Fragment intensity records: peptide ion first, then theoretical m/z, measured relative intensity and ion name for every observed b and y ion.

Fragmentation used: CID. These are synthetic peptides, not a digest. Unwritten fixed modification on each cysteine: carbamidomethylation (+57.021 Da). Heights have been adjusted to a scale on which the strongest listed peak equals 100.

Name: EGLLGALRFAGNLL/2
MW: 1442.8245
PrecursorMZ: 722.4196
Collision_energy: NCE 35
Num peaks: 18
245.186 4 y(2)
359.229 1 y(3)
413.239 11 b(4)
452.274 1 y(8)++
470.261 2 b(5)
541.298 2 b(6)
543.309 11 b(11)++
572.846 2 y(11)++
600.330 76 b(12)++
629.388 1 y(12)++
634.356 8 y(6)
654.382 2 b(7)
656.872 100 b(13)++
903.541 3 y(8)
974.578 2 y(9)
1085.610 3 b(11)
1144.684 2 y(11)
1199.653 17 b(12)

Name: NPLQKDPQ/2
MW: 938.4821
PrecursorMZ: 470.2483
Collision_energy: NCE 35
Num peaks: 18
147.076 9 y(1)
212.103 21 b(2)
244.129 67 y(2)
291.174 1 b(5)++
308.158 23 y(5)++
325.187 45 b(3)
359.156 16 y(3)
364.701 57 y(6)++
397.214 9 b(7)++
413.227 100 y(7)++
453.246 84 b(4)
487.251 59 y(4)
581.341 5 b(5)
615.310 96 y(5)
696.367 47 b(6)
728.394 25 y(6)
793.420 9 b(7)
825.446 1 y(7)

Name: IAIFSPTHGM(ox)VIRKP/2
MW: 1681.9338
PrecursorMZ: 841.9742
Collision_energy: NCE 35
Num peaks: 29
400.267 6 y(3)
445.281 1 b(4)
477.271 1 y(8)++
513.351 3 y(4)
527.795 2 y(9)++
532.313 2 b(5)
576.321 6 y(10)++
612.419 5 y(5)
619.837 6 y(11)++
629.366 2 b(6)
693.372 8 y(12)++
720.395 11 b(13)++
730.413 1 b(7)
749.914 12 y(13)++
759.455 3 y(6)
784.443 100 b(14)++
785.432 17 y(14)++
816.476 8 y(7)
867.472 4 b(8)
924.494 1 b(9)
953.535 6 y(8)
1054.583 3 y(9)
1071.529 2 b(10)
1151.635 17 y(10)
1170.598 3 b(11)
1238.667 5 y(11)
1283.682 7 b(12)
1385.736 2 y(12)
1439.783 2 b(13)

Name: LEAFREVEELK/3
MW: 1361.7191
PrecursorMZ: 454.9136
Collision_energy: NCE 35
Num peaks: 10
243.134 12 b(2)
260.197 4 y(2)
314.171 1 b(3)
423.229 1 b(7)++
518.282 1 y(4)
525.285 5 y(8)++
552.272 4 b(9)++
560.803 100 y(9)++
617.341 1 b(5)
625.325 15 y(10)++

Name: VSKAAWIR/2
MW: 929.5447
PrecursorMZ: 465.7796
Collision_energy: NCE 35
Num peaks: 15
175.119 7 y(1)
187.108 4 b(2)
288.203 5 y(2)
315.203 10 b(3)
372.729 85 y(6)++
386.240 17 b(4)
416.245 71 y(7)++
457.277 57 b(5)
474.282 18 y(3)
545.319 51 y(4)
616.357 100 y(5)
643.356 3 b(6)
744.452 17 y(6)
756.440 6 b(7)
831.484 6 y(7)

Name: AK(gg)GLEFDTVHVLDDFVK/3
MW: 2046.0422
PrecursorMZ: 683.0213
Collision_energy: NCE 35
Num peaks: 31
314.182 6 b(2)
393.250 5 y(3)
484.288 2 b(4)
486.761 13 y(8)++
488.740 1 b(8)++
508.277 9 y(4)
536.295 1 y(9)++
586.819 6 y(10)++
606.804 5 b(10)++
613.330 2 b(5)
623.304 3 y(5)
644.333 6 y(11)++
656.338 7 b(11)++
712.880 2 b(12)++
717.867 10 y(12)++
736.388 11 y(6)
760.399 1 b(6)
770.394 4 b(13)++
782.388 6 y(13)++
827.907 6 b(14)++
835.456 8 y(7)
838.930 4 y(14)++
867.441 100 y(15)++
875.426 3 b(7)
901.441 5 b(15)++
950.976 2 b(16)++
972.515 9 y(8)
976.473 1 b(8)
1071.583 1 y(9)
1075.542 3 b(9)
1172.631 1 y(10)

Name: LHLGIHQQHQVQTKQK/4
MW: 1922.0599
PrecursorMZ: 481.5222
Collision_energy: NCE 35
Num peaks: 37
251.150 20 b(2)
252.661 2 y(4)++
336.203 2 b(6)++
364.234 5 b(3)
366.224 2 y(6)++
398.216 19 b(10)+++
400.232 3 b(7)++
418.230 2 y(10)+++
421.256 9 b(4)
430.253 4 y(7)++
431.239 12 b(11)+++
464.262 7 b(8)++
473.925 5 b(12)+++
498.783 2 y(8)++
501.611 3 y(12)+++
504.314 4 y(4)
507.608 1 b(13)+++
520.618 14 y(13)+++
532.791 9 b(9)++
534.340 2 b(5)
550.306 2 b(14)+++
558.313 100 y(14)+++
562.812 2 y(9)++
592.992 4 b(15)+++
596.820 6 b(10)++
603.999 18 y(15)+++
626.841 5 y(10)++
632.373 9 y(5)
646.355 4 b(11)++
671.399 2 b(6)
695.371 3 y(11)++
710.384 1 b(12)++
731.441 3 y(6)
751.913 2 y(12)++
760.908 1 b(13)++
780.424 1 y(13)++
824.955 3 b(14)++

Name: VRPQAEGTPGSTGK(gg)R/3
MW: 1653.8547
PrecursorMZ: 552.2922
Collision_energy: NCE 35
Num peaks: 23
256.177 4 b(2)
341.188 2 b(6)++
369.698 2 b(7)++
408.720 100 y(7)++
417.257 1 y(2)
420.222 23 b(8)++
459.244 7 y(8)++
468.749 1 b(9)++
474.278 8 y(3)
481.288 1 b(4)
487.754 4 y(9)++
497.259 2 b(10)++
540.775 39 b(11)++
575.326 6 y(4)
591.299 1 b(12)++
662.358 5 y(5)
681.368 6 b(6)
700.350 5 y(13)++
719.379 8 y(6)
738.389 5 b(7)
740.879 2 b(14)++
816.432 24 y(7)
839.437 34 b(8)

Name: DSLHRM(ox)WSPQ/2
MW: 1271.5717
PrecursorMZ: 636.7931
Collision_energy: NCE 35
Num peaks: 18
244.129 100 y(2)
331.161 26 y(3)
453.209 15 b(4)
471.716 6 b(7)++
479.222 41 y(7)++
515.232 22 b(8)++
517.241 4 y(4)
535.764 19 y(8)++
563.759 39 b(9)++
579.280 30 y(9)++
609.310 17 b(5)
664.276 3 y(5)
756.346 19 b(6)
820.377 32 y(6)
942.425 49 b(7)
957.436 13 y(7)
1029.457 99 b(8)
1126.510 3 b(9)